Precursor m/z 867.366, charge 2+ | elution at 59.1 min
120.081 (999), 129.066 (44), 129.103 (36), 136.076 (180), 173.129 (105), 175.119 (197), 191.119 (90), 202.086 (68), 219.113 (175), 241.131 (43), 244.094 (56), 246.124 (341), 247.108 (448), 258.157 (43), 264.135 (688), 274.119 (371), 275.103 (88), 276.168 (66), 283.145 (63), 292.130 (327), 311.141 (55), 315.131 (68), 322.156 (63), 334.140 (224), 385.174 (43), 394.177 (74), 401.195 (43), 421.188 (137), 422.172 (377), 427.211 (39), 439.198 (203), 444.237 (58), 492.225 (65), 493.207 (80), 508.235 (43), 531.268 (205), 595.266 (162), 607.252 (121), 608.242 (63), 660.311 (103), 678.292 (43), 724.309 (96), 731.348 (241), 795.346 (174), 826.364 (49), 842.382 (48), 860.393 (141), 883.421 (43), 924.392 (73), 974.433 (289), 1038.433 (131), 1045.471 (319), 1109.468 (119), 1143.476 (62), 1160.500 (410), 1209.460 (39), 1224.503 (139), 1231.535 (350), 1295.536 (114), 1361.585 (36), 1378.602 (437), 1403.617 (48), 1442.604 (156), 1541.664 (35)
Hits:
1) QYFADANEAESWM(ox)R [0.99]
Formula: C75H104N20O26S | Calculated mass: 1732.7151 Da | Backbone bonds with an ion: 12 of 13 | Source protein: Spectrin alpha chain, non-erythrocytic 1 (SPTAN1, Q13813) | Organism: Homo sapiens
Fragment annotation: 120.08 is Imm-F, 264.14 is a2, 1378.60 is y12-CH4SO, 1160.50 is y10-CH4SO, 422.17 is b3-NH3, 274.12 is b2-H2O, 1231.54 is y11-CH4SO, 292.13 is b2, 1045.47 is y9-CH4SO, 974.43 is y8-CH4SO, 731.35 is y6-CH4SO, 334.14 is internal FAD, 531.27 is y4-CH4SO, 439.20 is b3, 175.12 is y1, 136.08 is Imm-Y, 219.11 is internal FA, 795.35 is y6, 595.27 is y4, 1442.60 is y12, 860.39 is y7-CH4SO, 1224.50 is y10, 421.19 is b3-H2O, 1038.43 is y8, 607.25 is b5-H2O, 1109.47 is y9, 1295.54 is y11, 660.31 is y5-CH4SO, 724.31 is y5, 191.12 is internal FA-CO, 275.10 is b2-NH3, 493.21 is b4-NH3, 924.39 is y7, 315.13 is internal ANE, 492.23 is b4-H2O, 608.24 is b5-NH3, 322.16 is y2, 283.15 is internal YF-CO, 444.24 is y3-CH4SO, 244.09 is internal NE, 311.14 is internal YF, 508.24 is y3, 258.16 is y2-CH4SO, 678.29 is b6-H2O, 1541.66 is y13-CH4SO

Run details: Organism(s): Homo sapiens. Sample conditions: clinical group: histologically normal; time: adult; material: frontal cortex; extract: SDS-PAGE gel protein fractionation; method: gel fractionation, LTQ Orbitrap Elite; fraction: 02. Fragmentation = HCD.